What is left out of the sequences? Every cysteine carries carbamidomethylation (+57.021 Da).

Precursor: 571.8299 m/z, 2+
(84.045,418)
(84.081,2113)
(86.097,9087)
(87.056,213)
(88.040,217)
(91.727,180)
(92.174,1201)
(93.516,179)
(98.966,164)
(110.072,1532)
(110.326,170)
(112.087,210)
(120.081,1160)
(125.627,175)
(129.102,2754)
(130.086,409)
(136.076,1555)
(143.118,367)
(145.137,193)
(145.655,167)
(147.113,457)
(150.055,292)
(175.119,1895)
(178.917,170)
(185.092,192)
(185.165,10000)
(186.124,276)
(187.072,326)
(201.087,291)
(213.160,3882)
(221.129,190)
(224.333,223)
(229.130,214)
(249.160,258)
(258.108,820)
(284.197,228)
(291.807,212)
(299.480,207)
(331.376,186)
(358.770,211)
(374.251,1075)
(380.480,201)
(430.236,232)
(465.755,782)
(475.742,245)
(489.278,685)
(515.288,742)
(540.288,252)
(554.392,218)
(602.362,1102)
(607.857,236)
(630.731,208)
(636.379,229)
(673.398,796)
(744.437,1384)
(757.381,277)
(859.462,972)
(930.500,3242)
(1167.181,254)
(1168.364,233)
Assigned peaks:
m/z 175.119: y1 +R
m/z 374.251: y3 +AK
m/z 489.278: y4 +D
m/z 602.362: y5 +L
m/z 673.398: y6 +A
m/z 744.437: y7 +A
m/z 859.462: y8 +D
m/z 430.236: y8(2+)
m/z 930.500: y9 +A
m/z 465.755: y9(2+)
m/z 515.288: y10(2+) +V
m/z 213.160: b2 +IV
m/z 284.197: b3 +A
m/z 185.165: a2
m/z 187.072: internal AD
m/z 258.108: internal ADA
m/z 84.081: imm K-NH3
m/z 86.097: imm L/I
m/z 88.040: imm D
m/z 112.087: imm R-NH3
Best candidate: IVADAALDAKR (high)
Chemical formula: C49H87N15O16
Theoretical neutral mass: 1141.6455 Da
Mass error: -0.2 ppm
Explained intensity: 71%
Bonds covered: 9 of 10
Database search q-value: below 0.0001
Protein match: Ribosomal RNA large subunit methyltransferase I (rlmI, B6EMK8)
Position in protein: 352-362
Species: Aliivibrio salmonicida
Precursor neutral mass: 1141.645 Da

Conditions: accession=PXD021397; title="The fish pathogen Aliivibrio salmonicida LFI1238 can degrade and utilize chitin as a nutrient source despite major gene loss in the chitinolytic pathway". Sample origin: Aliivibrio salmonicida LFI1238. The sample: strain: LFI1238; medium: minimal medium with 1% beta-chitin as sole carbon source; time: mid-exponential phase. Digestion was done with trypsin. The instrument was Q Exactive, and the fragmentation method was HCD.